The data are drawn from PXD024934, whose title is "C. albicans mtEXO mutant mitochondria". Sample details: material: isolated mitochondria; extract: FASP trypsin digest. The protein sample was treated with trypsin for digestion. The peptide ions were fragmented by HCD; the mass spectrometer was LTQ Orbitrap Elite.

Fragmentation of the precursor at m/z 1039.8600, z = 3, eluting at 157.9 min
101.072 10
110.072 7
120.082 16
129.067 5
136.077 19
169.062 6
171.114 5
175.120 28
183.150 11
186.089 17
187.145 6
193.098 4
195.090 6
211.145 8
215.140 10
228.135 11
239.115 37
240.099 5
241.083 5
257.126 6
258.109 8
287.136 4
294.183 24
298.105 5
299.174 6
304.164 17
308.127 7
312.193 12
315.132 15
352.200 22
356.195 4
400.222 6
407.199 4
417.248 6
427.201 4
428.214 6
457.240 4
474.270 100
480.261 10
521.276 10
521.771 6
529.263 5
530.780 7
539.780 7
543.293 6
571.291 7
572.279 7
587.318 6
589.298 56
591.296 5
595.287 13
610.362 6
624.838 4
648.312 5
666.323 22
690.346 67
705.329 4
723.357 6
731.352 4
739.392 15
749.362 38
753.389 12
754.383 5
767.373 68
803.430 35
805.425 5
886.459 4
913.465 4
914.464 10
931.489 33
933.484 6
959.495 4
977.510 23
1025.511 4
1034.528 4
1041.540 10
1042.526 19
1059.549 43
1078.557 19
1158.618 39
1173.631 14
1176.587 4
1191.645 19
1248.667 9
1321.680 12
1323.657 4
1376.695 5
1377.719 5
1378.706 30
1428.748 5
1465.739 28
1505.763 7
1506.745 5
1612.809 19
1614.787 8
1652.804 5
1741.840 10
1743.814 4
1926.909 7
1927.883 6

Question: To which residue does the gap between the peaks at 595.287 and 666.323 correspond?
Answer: The match is alanine (A): gap 71.036, residue mass 71.037.

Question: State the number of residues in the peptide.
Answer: 28 residues in total.

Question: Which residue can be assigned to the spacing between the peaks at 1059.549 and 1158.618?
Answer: A difference of 99.069 is observed; it matches valine (V), residue mass 99.068.

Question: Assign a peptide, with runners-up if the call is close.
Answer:
- THLQDATPLTLGQEFSGYVQQLTN[Deamidated]GIER 0.99

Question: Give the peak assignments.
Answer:
175.12	y1
304.16	y2
417.25	y3
474.27	y4
589.30	y5
690.35	y6
803.43	y7
931.49	y8
1059.55	y9
1158.62	y10
1321.68	y11
1378.71	y12
1465.74	y13
1612.81	y14
1741.84	y15
239.12	b2
352.20	b3
480.26	b4
595.29	b5
666.32	b6
767.37	b7
977.51	b9
1078.56	b10
539.78	b10++
1191.65	b11
1248.67	b12
624.84	b12++
1505.76	b14
753.39	b14++
287.14	y2-NH3
400.22	y3-NH3
457.24	y4-NH3
571.29	y5-H2O
914.46	y8-NH3
1041.54	y9-H2O
1042.53	y9-NH3
521.28	y9-H2O++
648.31	b6-H2O
749.36	b7-H2O
959.50	b9-H2O
530.78	b10-H2O++
1173.63	b11-H2O
587.32	b11-H2O++
171.11	LG internal
183.15	PL-CO internal
186.09	GQ internal
187.15	LT-CO internal
211.15	PL internal
215.14	LT internal
228.14	VQ internal
240.10	QE-H2O internal
257.13	QQ internal
258.11	QE internal
294.18	TPL-H2O internal
299.17	LGQ internal
308.13	SGY internal
312.19	TPL internal
315.13	QDA internal
356.20	VQQ internal
428.21	LQDA internal
610.36	PLTLGQ internal
101.07	imm. Q
110.07	imm. H
120.08	imm. F
136.08	imm. Y

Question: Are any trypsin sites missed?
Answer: No missed cleavages.

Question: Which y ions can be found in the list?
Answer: y1, y2, y3, y4, y5, y6, y7, y8, y9, y10, y11, y12, y13, y14 and y15.

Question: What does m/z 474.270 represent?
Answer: The ion observed at m/z 474.270 is y4. It represents the last 4 residues (GIER), charge 1+.